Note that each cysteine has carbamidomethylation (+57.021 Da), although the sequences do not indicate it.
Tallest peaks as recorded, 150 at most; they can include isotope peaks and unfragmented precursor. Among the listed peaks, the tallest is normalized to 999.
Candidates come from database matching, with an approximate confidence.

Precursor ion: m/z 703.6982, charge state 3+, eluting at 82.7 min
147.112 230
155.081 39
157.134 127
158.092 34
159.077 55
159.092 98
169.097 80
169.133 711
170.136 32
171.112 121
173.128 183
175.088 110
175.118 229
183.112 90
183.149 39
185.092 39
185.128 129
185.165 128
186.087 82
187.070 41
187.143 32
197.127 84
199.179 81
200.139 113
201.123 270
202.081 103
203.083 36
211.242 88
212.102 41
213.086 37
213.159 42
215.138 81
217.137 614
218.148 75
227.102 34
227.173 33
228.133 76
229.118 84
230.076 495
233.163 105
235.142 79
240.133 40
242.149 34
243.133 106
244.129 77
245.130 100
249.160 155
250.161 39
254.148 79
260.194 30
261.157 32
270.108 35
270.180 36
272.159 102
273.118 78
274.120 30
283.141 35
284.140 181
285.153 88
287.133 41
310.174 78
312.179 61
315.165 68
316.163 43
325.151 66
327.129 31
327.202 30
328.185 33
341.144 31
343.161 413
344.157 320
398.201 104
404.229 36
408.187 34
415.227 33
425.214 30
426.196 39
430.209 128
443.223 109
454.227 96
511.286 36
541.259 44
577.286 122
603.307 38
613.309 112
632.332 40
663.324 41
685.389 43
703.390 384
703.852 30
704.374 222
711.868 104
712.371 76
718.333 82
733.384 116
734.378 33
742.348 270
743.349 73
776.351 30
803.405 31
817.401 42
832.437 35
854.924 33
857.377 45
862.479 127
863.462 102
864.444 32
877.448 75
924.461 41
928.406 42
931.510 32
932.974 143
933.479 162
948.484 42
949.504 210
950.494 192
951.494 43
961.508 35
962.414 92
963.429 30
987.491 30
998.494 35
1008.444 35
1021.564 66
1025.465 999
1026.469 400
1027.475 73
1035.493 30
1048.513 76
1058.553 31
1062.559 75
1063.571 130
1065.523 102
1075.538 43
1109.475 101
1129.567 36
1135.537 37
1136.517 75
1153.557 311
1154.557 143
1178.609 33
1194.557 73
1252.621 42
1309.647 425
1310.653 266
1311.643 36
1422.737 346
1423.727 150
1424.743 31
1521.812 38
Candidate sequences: {"IMGTNAVIGVKPADEYQFR": "very high"}
Molecular formula: C94H149N25O28S
Precursor error: +0.1 ppm
Intensity explained: 38%
Peptide ends: one end was not made by the enzyme
Labelled peaks: 158.092 [y1-NH3], 175.118 [y1], 217.137 [a2], 245.130 [b2], 270.180 [int. VIG], 273.118 [int. GTN], 274.120 [int. GTN iso1], 284.140 [b3-H2O], 285.153 [int. NAV], 287.133 [int. TNA], 344.157 [int. GTNA], 577.286 [y9++], 613.309 [y4], 711.868 [y12++], 712.371 [y12++ iso1], 742.348 [y5], 743.349 [y5 iso1], 857.377 [y6], 924.461 [y17-NH3++], 928.406 [y7], 932.974 [y17++], 933.479 [y17++ iso1], 998.494 [y18++], 1008.444 [y8-NH3], 1025.465 [y8], 1026.469 [y8 iso1], 1027.475 [y8 iso2], 1135.537 [y9-H2O], 1136.517 [y9-NH3], 1153.557 [y9], 1154.557 [y9 iso1], 1252.621 [y10], 1309.647 [y11], 1310.653 [y11 iso1], 1422.737 [y12], 1521.812 [y13]

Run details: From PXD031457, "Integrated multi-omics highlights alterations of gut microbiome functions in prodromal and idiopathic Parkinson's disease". The sample was digested using trypsin. The instrument was Q Exactive HF.